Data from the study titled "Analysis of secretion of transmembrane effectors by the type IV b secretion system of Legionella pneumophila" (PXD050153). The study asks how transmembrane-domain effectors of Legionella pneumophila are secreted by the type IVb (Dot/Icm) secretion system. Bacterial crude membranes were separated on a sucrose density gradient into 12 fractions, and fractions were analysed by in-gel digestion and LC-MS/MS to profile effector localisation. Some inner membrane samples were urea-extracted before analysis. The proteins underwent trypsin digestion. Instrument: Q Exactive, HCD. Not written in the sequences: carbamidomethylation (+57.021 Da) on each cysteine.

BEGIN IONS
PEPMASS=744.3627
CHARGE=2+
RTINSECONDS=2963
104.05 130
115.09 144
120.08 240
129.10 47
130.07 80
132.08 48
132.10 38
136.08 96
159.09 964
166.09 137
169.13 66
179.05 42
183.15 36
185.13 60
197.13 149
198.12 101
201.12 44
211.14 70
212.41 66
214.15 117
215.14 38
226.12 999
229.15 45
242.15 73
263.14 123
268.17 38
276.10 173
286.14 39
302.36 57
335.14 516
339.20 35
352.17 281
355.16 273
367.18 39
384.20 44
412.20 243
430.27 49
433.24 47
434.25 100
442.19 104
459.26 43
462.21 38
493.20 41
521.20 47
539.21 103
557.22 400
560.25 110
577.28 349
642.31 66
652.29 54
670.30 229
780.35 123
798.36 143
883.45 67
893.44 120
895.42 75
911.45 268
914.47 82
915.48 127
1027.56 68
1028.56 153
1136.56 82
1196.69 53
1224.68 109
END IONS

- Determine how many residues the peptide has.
  12 amino acid residues.

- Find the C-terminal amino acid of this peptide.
  F = phenylalanine.

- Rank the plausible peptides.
  QLPQESDIPQWF (prob. 99%)

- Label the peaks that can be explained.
  159.09  imm(W)
557.22  int PQESD
577.28  y4
352.17  y2
355.16  int PQE
911.45  b8
412.20  int PQW
120.08  imm(F)
670.30  int PQESDI
798.36  b7
166.09  y1
780.35  b7-H2O
893.44  b8-H2O
214.15  a2
560.25  y4-NH3
442.19  int PQES
1136.56  b10
242.15  b2
883.45  a8
462.21  y3-H2O
339.20  b3

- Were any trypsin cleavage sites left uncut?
  Missed cleavages: none.